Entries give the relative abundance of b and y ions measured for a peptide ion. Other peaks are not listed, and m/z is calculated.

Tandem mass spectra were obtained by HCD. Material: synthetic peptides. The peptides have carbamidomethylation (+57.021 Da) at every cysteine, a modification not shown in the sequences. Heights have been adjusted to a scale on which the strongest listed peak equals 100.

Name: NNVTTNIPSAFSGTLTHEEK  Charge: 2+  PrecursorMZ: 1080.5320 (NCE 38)
229.093  100 b2 / 328.162  51 b3 / 429.209  12 b4 / 542.257  32 y4 / 643.305  24 y5 /
644.300  5 b6 / 756.389  6 y6 / 757.384  8 b7 / 914.458  13 y8 / 1001.490  14 y9 /
1148.558  6 y10 / 1219.595  6 y11 / 1403.680  61 y13 / 1404.675  22 b14

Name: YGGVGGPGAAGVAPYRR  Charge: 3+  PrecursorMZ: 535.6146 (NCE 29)
175.119  2 y1 / 221.092  9 b2 / 278.114  15 b3 / 377.182  2 b4 / 509.283  1 y10^2+ /
557.809  14 y11^2+ / 586.320  16 y12^2+ / 614.831  100 y13^2+ / 664.365  10 y14^2+ / 692.876  26 y15^2+ /
721.387  39 y16^2+

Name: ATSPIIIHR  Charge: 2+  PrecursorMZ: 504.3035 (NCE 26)
173.092  9 b2 / 175.119  6 y1 / 312.178  9 y2 / 326.219  3 y5^2+ / 357.177  1 b4 /
374.745  100 y6^2+ / 418.261  83 y7^2+ / 425.262  19 y3 / 468.785  7 y8^2+ / 470.261  2 b5 /
538.346  28 y4 / 583.345  2 b6 / 651.430  10 y5 / 748.483  37 y6 / 835.515  19 y7

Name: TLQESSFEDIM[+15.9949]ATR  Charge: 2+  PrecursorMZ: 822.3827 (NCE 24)
175.119  15 y1 / 215.139  31 b2 / 276.167  13 y2 / 343.198  38 b3 / 347.204  23 y3 /
472.240  34 b4 / 494.239  33 y4 / 499.734  2 y8^2+ / 559.272  15 b5 / 586.766  2 y10^2+ /
607.323  18 y5 / 646.304  10 b6 / 715.317  100 y12^2+ / 722.350  40 y6 / 771.859  8 y13^2+ /
793.373  5 b7 / 851.393  62 y7 / 922.415  6 b8 / 998.461  59 y8 / 1037.442  5 b9 /
1085.493  68 y9 / 1150.526  7 b10 / 1172.525  85 y10 / 1297.562  4 b11 / 1301.568  67 y11 /
1368.599  2 b12 / 1429.626  17 y12

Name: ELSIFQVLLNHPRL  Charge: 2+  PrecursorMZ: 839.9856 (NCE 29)
132.102  1 y1 / 243.134  17 b2 / 288.203  6 y2 / 330.166  37 b3 / 385.256  96 y3 /
431.767  2 y7^2+ / 443.250  13 b4 / 481.301  1 y8^2+ / 522.315  43 y4 / 545.330  6 y9^2+ /
590.318  8 b5 / 618.864  35 y10^2+ / 636.358  60 y5 / 675.406  18 y11^2+ / 718.377  9 b6 /
718.922  39 y12^2+ / 749.442  70 y6 / 774.438  8 b13^2+ / 775.464  8 y13^2+ / 817.445  17 b7 /
862.526  99 y7 / 930.529  8 b8 / 961.594  68 y8 / 1043.614  3 b9 / 1089.653  69 y9 /
1157.656  3 b10 / 1236.721  100 y10 / 1294.715  19 b11 / 1349.805  10 y11 / 1436.837  16 y12